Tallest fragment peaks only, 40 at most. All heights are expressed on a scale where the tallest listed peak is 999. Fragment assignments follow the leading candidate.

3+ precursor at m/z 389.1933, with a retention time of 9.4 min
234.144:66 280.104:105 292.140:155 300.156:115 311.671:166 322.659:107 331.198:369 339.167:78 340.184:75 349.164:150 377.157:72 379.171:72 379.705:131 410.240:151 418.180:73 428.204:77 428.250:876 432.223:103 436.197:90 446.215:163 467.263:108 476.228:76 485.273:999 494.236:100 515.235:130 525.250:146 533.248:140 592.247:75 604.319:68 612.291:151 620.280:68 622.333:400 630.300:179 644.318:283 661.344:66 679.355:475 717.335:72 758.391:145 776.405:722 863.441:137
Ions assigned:
| m/z | ion |
|---|---|
| 234.144 | y2 +SK |
| 331.198 | y3 +P |
| 428.250 | y4 +P |
| 485.273 | y5 +G |
| 622.333 | y6 +H |
| 311.671 | y6(2+) |
| 679.355 | y7 +G |
| 340.184 | y7(2+) |
| 776.405 | y8 +P |
| 863.441 | y9 +S |
| 432.223 | y9(2+) |
| 410.240 | y4-H2O |
| 467.263 | y5-H2O |
| 604.319 | y6-H2O |
| 661.344 | y7-H2O |
| 758.391 | y8-H2O |
| 379.705 | y8-H2O(2+) |
| 292.140 | int(PGH) |
| 339.167 | int(GPPS) |
| 349.164 | int(PGHG) |
| 379.171 | int(SPGH) |
| 446.215 | int(PGHGP) |
Hits:
* (+57.02)-ASSSPGHGPPSK [75%]
* anything else [25%]

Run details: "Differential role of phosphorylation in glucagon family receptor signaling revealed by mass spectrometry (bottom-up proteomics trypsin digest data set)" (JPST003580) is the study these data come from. Taxon: Homo sapiens. Sample conditions: strain: FreeStyle 293-F; material: cells; treatment: vehicle (DMSO); time: 10 min. Protease for the digest: trypsin.